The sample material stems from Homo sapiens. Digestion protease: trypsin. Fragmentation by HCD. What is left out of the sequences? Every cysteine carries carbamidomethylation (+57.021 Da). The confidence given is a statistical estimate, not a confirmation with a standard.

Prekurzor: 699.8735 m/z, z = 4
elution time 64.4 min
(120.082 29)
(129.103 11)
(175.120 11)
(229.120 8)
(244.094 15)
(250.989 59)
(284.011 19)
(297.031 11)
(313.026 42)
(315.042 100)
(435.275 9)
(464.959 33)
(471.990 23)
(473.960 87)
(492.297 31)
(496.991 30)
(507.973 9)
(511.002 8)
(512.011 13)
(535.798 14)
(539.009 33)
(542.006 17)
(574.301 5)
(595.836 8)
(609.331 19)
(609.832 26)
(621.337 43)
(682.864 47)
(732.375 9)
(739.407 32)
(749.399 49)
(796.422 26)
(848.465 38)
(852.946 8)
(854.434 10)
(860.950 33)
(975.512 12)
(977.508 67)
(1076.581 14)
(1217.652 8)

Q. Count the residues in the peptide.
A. The peptide is 23 residues long.

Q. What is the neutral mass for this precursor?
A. It is 2795.465 Da, since (m/z − 1.00728) × 4 gives that value.

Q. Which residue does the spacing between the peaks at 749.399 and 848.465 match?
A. Observed 99.066, residue mass 99.068, matched to valine (V).

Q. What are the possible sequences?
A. {"KQPFTHFLAFFLNEVEVQEGFLR": "99%"}

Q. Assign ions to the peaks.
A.
* 120.082 = imm F
* 175.120 = y1
* 229.120 = internal EV
* 244.094 = internal NE
* 435.275 = y3
* 492.297 = y4
* 535.798 = b9^2
* 574.301 = b14^3
* 609.331 = b10^2
* 609.832 = b10^2 13C
* 621.337 = y5
* 682.864 = b11^2
* 739.407 = b12^2
* 749.399 = y6
* 796.422 = b13^2
* 848.465 = y7
* 860.950 = b14^2
* 977.508 = y8
* 1076.581 = y9
* 1217.652 = b10

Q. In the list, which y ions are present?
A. y1, y3, y4, y5, y6, y7, y8 and y9.

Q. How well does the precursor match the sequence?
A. Theory gives m/z 699.8682; the error is then +7.6 ppm.

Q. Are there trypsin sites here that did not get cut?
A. 1 in total, after K1.